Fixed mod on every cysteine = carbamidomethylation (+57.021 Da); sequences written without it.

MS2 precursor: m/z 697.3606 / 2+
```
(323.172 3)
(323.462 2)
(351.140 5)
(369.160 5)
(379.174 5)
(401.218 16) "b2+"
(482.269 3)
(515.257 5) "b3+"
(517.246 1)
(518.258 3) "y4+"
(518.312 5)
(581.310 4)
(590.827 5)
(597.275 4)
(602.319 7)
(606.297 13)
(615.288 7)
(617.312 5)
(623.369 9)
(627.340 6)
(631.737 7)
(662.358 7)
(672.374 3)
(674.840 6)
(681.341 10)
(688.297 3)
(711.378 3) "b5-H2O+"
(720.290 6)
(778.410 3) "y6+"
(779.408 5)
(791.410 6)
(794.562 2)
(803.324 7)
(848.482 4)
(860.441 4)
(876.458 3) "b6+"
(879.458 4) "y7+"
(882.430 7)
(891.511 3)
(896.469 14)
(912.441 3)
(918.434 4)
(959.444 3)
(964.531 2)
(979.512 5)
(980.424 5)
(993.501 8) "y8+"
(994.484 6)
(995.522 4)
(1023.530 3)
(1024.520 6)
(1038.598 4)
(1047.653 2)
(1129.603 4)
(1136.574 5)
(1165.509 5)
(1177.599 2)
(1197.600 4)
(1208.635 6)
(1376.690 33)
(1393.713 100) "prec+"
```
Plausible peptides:
1. WK[+86.0368]NTLFIDDR [40%]
Neutral mass: 1392.707 Da

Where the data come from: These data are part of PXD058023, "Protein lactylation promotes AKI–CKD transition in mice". Material from Mus musculus was analysed. The sample: material: kidney. The peptides result from digestion with trypsin. Measurements were performed with timsTOF Pro as the instrument. Note that fragments of known charge are reported as if singly charged.